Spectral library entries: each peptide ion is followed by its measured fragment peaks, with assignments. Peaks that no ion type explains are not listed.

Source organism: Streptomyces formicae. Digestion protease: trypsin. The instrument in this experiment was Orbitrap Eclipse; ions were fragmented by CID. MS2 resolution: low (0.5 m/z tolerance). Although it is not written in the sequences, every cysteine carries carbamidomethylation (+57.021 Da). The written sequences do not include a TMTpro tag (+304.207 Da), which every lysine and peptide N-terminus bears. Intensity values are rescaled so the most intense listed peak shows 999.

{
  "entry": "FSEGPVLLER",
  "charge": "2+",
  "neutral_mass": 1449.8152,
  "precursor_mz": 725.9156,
  "peak_list": [[424.4, 237, "a1"], [452.2, 628, "b1"], [668.4, 886, "b3"], [709.4, 248, "y6-NH3"], [716.9, 789, "precursor-H2O++"], [783.4, 822, "y7"], [921.5, 356, "b6"], [999.6, 999, "y9"], [1000.7, 154, "y9 13C"], [1034.5, 317, "b7"], [1147.6, 218, "b8"], [1276.6, 742, "b9"]]
}
ID confidence: almost certain, 99%

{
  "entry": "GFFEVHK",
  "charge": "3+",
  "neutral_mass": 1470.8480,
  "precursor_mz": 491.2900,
  "peak_list": [[294.7, 705, "y2++"], [344.2, 755, "y3++"], [408.8, 31, "y4++"], [451.3, 999, "y1"], [452.3, 60, "y1 13C"], [482.5, 43, "y5++"], [485.5, 87, "precursor-H2O+++"], [509.3, 96, "b2"], [510.3, 37, "b2 13C"], [511.2, 466, "b6++"], [588.3, 519, "y2"], [656.4, 178, "b3"], [785.5, 717, "b4"], [786.4, 176, "b4 13C"], [884.4, 541, "b5"]]
}
ID confidence: almost certain, 98%

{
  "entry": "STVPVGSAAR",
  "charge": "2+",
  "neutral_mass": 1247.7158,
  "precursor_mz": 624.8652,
  "peak_list": [[229.1, 36, "y2-NH3"], [392.2, 265, "b1"], [461.2, 92, "y5"], [493.3, 319, "b2"], [564.3, 92, "a3"], [574.4, 122, "b3-H2O"], [592.3, 999, "b3"], [615.8, 743, "precursor-H2O++"], [640.4, 98, "y7-NH3"], [657.4, 766, "y7"], [658.3, 57, "y7 13C"], [756.5, 156, "y8"], [788.5, 318, "b5"], [845.5, 99, "b6"], [857.4, 450, "y9"], [858.4, 36, "y9 13C"], [932.5, 92, "b7"], [1003.5, 186, "b8"], [1074.6, 311, "b9"], [1075.4, 38, "b9 13C"]]
}
ID confidence: almost certain, 99%

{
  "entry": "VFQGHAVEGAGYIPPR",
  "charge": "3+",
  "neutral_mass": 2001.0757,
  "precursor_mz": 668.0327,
  "peak_list": [[369.3, 677, "y3"], [370.2, 154, "y3 13C"], [423.3, 432, "y12+++"], [437.3, 679, "b5++"], [472.8, 999, "b6++"], [482.3, 132, "y4"], [522.3, 669, "b7++"], [587.3, 682, "b8++"], [615.8, 412, "b9++"], [641.9, 148, "b10-H2O++"], [645.3, 221, "y5"], [646.4, 110, "y5 13C"], [650.9, 218, "b10++"], [662.6, 111, "y13++"], [679.4, 269, "b3"], [702.5, 367, "y6"], [736.4, 274, "b4"], [761.4, 590, "b12++"], [773.4, 169, "y7"], [817.9, 786, "b13++"], [830.4, 681, "y8"], [959.5, 618, "y9"], [1058.5, 461, "y10"], [1129.6, 288, "y11"], [1130.6, 255, "y11 13C"]]
}
ID confidence: almost certain, 99%

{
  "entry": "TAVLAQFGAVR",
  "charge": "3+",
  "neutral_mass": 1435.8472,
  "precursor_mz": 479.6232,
  "peak_list": [[175.1, 55, "y1"], [274.2, 59, "y2"], [339.2, 146, "y6++"], [345.2, 487, "y3"], [374.7, 168, "y7++"], [380.7, 999, "b5++"], [402.3, 645, "y4"], [403.2, 115, "y4 13C"], [406.2, 113, "b1"], [431.2, 120, "y8++"], [444.8, 295, "b6++"], [518.3, 736, "b7++"], [546.9, 159, "b8++"], [549.3, 577, "y5"], [550.2, 100, "y5 13C"], [576.4, 359, "b3"], [577.2, 62, "b3 13C"], [582.4, 121, "b9++"], [632.0, 174, "b10++"], [677.4, 310, "y6"], [678.3, 97, "y6 13C"], [689.4, 407, "b4"], [690.5, 77, "b4 13C"], [748.3, 174, "y7"], [749.4, 49, "y7 13C"], [760.5, 115, "b5"], [888.6, 39, "b6"]]
}
ID confidence: almost certain, 99%